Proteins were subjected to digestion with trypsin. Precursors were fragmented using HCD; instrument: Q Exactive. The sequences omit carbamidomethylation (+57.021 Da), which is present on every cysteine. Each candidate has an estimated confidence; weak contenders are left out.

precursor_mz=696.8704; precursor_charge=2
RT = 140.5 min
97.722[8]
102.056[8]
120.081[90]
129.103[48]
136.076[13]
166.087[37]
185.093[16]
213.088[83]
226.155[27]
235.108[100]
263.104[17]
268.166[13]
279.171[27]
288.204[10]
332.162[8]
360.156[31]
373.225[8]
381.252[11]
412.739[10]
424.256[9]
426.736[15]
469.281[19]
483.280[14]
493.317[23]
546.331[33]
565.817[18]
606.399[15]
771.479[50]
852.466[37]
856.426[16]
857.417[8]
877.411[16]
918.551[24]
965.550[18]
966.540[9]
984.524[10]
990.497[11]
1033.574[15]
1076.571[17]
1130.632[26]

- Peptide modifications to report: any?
  Nope.

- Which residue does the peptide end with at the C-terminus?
  Phenylalanine, i.e. F.

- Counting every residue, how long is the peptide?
  Residues: 12.

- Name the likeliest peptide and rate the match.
    DFPDFPKPGIIF, probability 99%

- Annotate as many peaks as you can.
  166.087 (y1), 279.171 (y2), 546.331 (y5), 771.479 (y7), 918.551 (y8), 1033.574 (y9), 1130.632 (y10), 565.817 (y10²⁺), 263.104 (b2), 360.156 (b3), 235.108 (a2), 332.162 (a3), 185.093 (int(PD-CO)), 213.088 (int(PD)), 226.155 (int(PK)), 268.166 (int(PGI)), 373.225 (int(FPK)), 381.252 (int(PGII)), 493.317 (int(PKPGI)), 606.399 (int(PKPGII)), 120.081 (immonium F)

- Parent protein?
  Adenine phosphoribosyltransferase (NEMVEDRAFT_v1g193324, A7STC7), residues 24 to 35.